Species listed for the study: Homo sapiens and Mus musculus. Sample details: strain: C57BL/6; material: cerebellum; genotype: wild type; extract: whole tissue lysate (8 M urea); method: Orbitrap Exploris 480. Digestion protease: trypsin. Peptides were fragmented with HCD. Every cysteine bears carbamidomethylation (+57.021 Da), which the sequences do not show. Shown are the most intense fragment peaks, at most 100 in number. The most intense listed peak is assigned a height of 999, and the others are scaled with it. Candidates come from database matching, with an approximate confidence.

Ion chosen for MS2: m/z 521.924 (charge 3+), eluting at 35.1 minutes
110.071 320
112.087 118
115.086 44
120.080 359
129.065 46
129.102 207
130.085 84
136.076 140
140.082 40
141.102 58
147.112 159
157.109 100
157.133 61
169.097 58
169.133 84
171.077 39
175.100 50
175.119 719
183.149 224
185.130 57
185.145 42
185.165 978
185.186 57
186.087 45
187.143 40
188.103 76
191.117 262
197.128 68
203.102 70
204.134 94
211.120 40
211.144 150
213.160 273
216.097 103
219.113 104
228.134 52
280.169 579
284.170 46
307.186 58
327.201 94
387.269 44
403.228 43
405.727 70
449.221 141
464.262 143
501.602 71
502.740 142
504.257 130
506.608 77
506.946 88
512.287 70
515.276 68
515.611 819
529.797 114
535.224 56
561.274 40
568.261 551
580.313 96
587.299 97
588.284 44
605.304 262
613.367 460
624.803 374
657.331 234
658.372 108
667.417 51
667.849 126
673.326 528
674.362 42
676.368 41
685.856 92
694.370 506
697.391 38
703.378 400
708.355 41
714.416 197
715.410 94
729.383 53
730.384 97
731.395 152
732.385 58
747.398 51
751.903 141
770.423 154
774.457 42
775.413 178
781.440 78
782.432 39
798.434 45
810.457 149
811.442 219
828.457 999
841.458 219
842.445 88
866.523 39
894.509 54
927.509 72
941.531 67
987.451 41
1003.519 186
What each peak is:
imm. R-NH3	112.09
imm. F	120.08
y1-H2O+	157.11
y1+	175.12
a2+	191.12
b2+	219.11
y11+++	449.22
y8++	502.74
y9++	568.26
y10++	624.80
y11++	673.33
y8-NH3+	987.45
Interpretation: AFPLMGETQERER
Reliability: 90%
PTMs: none; Formula: C66H106N20O22S; Calculated monoisotopic mass: 1562.7511 Da; Explained intensity: 22%; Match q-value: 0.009; Measured neutral mass: 1562.750 Da; Residues whose order the peaks leave open: A1-F2, G6-E12
Probable second peptide in the scan: RAFETVAIDRLDR, 3+, precursor 521.28. Ions: y3+ 403.23, b4+ 504.26, b5+ 605.30, b7+ 775.41, b9+ 1003.52